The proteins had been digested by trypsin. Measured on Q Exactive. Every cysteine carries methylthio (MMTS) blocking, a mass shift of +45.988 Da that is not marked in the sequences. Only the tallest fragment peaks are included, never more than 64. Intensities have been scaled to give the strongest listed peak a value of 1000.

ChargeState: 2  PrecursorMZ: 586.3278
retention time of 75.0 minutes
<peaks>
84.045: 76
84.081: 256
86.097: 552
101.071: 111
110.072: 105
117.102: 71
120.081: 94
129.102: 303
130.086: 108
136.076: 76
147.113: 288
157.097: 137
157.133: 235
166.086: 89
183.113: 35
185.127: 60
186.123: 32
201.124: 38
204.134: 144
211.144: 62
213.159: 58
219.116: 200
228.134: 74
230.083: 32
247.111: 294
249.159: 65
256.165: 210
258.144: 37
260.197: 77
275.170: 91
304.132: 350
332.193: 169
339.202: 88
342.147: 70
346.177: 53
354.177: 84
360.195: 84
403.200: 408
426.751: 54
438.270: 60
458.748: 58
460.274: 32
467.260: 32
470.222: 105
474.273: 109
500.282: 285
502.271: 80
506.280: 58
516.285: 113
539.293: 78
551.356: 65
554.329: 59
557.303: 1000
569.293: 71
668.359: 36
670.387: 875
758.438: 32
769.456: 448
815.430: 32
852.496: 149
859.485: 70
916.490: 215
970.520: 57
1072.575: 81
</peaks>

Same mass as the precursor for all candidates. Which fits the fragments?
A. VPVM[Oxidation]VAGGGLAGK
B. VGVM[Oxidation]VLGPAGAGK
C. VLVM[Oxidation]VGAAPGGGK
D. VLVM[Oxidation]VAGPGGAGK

Answer: B (VGVM[Oxidation]VLGPAGAGK). The counts of b and y ions that match are 4 for A, 15 for B, 5 for C and 6 for D.

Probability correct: 0.99
Interpreted peaks: {"y_1": 147.113, "y_2": 204.134, "y_3": 275.170, "y_4": 332.193, "y_6": 500.282, "y_7": 557.303, "y_8": 670.387, "y_9": 769.456, "y_10": 916.490, "y_10^2": 458.748, "y_12": 1072.575, "b_2": 157.097, "b_3": 256.165, "b_4": 403.200, "b_5": 502.271, "y_1-NH3": 130.086, "y_2-H2O": 186.123, "y_3-NH3": 258.144, "y_10-CH4SO": 852.496, "y_10-CH4SO^2": 426.751, "b_4-CH4SO": 339.202, "b_5-CH4SO": 438.270, "b_6-CH4SO": 551.356, "a_2": 129.102, "a_5": 474.273, "precursor-CH4SO^2": 554.329, "int. VL": 213.159, "int. VM[Oxidation]-CO": 219.116, "int. VM[Oxidation]": 247.111, "int. GVM[Oxidation]": 304.132, "int. VM[Oxidation]V": 346.177, "int. PAGAG": 354.177, "int. M[Oxidation]VL": 360.195, "Imm-K-NH3": 84.081, "Imm-L/I": 86.097}